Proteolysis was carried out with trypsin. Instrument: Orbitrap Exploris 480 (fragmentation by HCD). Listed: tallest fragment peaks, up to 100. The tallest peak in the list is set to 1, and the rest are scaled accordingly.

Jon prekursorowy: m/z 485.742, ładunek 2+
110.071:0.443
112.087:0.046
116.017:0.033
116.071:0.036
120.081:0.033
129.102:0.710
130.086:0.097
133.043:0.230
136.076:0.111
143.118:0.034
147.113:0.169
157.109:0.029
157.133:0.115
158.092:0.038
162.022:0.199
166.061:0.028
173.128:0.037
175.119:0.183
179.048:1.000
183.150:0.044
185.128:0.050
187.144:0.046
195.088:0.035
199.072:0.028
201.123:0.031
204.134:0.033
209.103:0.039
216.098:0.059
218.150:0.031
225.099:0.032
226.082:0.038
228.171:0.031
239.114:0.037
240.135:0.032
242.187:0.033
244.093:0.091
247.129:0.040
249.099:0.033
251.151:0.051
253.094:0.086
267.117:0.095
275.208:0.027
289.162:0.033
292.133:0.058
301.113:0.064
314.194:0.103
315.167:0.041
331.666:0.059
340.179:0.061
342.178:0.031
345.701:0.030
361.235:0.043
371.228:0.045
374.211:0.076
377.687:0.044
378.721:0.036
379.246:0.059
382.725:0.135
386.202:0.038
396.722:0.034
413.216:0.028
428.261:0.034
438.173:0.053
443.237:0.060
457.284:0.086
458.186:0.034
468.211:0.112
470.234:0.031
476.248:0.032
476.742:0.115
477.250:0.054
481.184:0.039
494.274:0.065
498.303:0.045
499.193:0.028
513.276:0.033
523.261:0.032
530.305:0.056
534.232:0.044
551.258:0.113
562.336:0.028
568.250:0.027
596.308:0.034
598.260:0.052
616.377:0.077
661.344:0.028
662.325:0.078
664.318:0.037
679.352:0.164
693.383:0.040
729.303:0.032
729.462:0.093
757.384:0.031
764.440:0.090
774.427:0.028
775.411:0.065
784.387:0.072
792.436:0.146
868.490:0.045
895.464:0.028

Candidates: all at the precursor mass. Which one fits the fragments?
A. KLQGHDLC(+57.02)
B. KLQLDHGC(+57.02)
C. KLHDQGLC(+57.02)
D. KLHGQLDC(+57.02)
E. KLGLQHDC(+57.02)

KLHDQGLC(+57.02), listed as C.

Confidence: fairly confident
Ion assignments: 179.048 is y1, 292.133 is y2, 729.303 is y6, 242.187 is b2, 379.246 is b3, 494.274 is b4, 679.352 is b6, 340.179 is b6^2, 792.436 is b7, 396.722 is b7^2, 361.235 is b3-18, 477.250 is b4-17, 661.344 is b6-18, 662.325 is b6-17, 331.666 is b6-17^2, 774.427 is b7-18, 775.411 is b7-17, 764.440 is a7, 476.742 is p-18^2, 301.113 is internal DQG, 438.173 is internal HDQG, 110.071 is imm. H, 133.043 is imm. C(cam)